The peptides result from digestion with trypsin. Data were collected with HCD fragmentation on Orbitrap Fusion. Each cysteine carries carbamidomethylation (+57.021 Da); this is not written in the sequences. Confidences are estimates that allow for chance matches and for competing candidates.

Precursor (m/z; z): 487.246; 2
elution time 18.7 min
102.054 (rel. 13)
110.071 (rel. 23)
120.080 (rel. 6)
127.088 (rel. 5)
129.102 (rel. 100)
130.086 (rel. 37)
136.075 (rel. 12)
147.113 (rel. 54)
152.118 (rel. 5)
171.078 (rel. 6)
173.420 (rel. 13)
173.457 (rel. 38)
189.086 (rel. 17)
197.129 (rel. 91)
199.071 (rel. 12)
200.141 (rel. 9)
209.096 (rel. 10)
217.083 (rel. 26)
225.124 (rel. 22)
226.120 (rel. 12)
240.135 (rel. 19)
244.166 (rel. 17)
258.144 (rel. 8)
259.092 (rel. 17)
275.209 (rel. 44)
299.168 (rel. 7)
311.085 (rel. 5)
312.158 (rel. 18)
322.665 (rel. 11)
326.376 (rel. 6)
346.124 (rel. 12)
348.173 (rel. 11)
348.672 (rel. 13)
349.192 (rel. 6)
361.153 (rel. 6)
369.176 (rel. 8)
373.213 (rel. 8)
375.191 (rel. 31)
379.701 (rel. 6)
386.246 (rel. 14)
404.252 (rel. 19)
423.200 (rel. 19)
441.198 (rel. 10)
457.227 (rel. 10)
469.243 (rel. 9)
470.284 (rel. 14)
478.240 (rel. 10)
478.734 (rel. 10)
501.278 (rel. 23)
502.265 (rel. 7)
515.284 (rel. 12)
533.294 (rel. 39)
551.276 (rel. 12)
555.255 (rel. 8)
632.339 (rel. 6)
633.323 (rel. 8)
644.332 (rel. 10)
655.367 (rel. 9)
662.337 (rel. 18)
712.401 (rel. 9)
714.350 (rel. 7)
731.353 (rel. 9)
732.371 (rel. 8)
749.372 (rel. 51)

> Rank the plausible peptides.
(pyro)-QLSEEEKK
Confidence in the match: very strong, 99%

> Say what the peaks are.
- 147.113: y1
- 275.209: y2
- 404.252: y3
- 533.294: y4
- 662.337: y5
- 749.372: y6
- 375.191: y6²⁺
- 225.124: b2
- 312.158: b3
- 441.198: b4
- 129.102: y1-H2O
- 130.086: y1-NH3
- 386.246: y3-H2O
- 515.284: y4-H2O
- 258.144: y4-H2O²⁺
- 644.332: y5-H2O
- 322.665: y5-H2O²⁺
- 731.353: y6-H2O
- 197.129: a2
- 478.240: prec-H2O²⁺
- 478.734: prec-NH3²⁺
- 189.086: internal-SE-CO
- 199.071: internal-SE-H2O
- 217.083: internal-SE
- 259.092: internal-EE
- 346.124: internal-SEE
- 102.054: Imm-E

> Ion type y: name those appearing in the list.
y1, y2, y3, y4, y5 and y6.